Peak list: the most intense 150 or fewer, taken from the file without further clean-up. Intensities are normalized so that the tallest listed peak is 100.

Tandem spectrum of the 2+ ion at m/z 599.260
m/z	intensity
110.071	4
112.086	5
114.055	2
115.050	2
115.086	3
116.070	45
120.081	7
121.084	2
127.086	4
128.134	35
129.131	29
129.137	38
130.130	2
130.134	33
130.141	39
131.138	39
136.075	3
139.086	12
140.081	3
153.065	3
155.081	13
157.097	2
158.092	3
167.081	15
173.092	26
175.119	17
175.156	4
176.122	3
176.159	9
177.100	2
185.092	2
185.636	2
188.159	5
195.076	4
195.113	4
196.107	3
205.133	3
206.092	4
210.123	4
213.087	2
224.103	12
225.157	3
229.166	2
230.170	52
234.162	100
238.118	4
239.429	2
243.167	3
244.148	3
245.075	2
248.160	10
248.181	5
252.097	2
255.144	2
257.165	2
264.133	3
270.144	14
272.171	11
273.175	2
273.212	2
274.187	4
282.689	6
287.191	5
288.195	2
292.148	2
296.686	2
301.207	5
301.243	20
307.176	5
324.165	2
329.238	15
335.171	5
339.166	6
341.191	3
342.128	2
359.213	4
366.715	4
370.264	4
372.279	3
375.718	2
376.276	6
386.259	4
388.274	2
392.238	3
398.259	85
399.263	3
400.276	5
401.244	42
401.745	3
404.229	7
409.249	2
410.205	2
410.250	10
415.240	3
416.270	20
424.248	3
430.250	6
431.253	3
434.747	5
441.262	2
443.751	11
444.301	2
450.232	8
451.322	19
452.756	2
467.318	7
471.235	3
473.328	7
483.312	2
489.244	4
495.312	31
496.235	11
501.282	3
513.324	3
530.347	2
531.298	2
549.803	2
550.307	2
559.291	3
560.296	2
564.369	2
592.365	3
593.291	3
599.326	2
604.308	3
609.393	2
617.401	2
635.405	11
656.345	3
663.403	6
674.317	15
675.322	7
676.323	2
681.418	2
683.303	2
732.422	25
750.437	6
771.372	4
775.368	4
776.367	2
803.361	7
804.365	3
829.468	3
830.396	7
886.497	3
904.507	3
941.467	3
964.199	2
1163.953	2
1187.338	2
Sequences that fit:
* [TMT6plex]-VS[Phospho]PPAS[Phospho]PGP, secure, 99%
Chemical formula: C44[13C]4H79N10[15N]O20P2 | Monoisotopic mass: 1196.5083 Da | Share of listed intensity explained: 45% | Bond coverage: 6 of 8 | Protein's organism: Homo sapiens
Peak identities: y(1)+ +P = 116.07 | y(2)+ +G = 173.09 | y(3)+ +P = 270.14 | b(1)+ +[TMT6plex]-V = 329.24 | b(2)+ +S[Phospho] = 496.24 | b(3)+ +P = 593.29 | y(2)-H2O+ = 155.08 | y(4)-H3PO4+ = 339.17 | y(5)-H3PO4+ = 410.21 | y(7)-H3PO4+ = 604.31 | b(2)-H3PO4+ = 398.26 | b(3)-H3PO4+ = 495.31 | b(4)-H3PO4+ = 592.37 | b(5)-H3PO4+ = 663.40 | b(6)-H3PO4+ = 830.40 | a(1)+ = 301.24 | cleaved tag = 230.17 | reporter = 128.13 | reporter = 129.13 | reporter = 129.14 | reporter = 130.13 | reporter = 130.13 | reporter = 130.14 | reporter = 131.14 | b(2)-H3PO4+ 13C = 399.26

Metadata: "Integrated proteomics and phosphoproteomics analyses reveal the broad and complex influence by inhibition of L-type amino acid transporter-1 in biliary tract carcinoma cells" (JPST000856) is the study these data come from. The biological source of the sample is Homo sapiens. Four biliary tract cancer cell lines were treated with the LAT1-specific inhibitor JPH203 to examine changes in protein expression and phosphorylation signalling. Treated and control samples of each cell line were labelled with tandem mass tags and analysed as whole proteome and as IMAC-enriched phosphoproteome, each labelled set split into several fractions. Experimental condition: strain: KKU-100; material: biliary tract cancer cells; extract: IMAC phosphopeptide enrichment. Proteins were proteolysed with trypsin. Spectra were acquired on Q Exactive.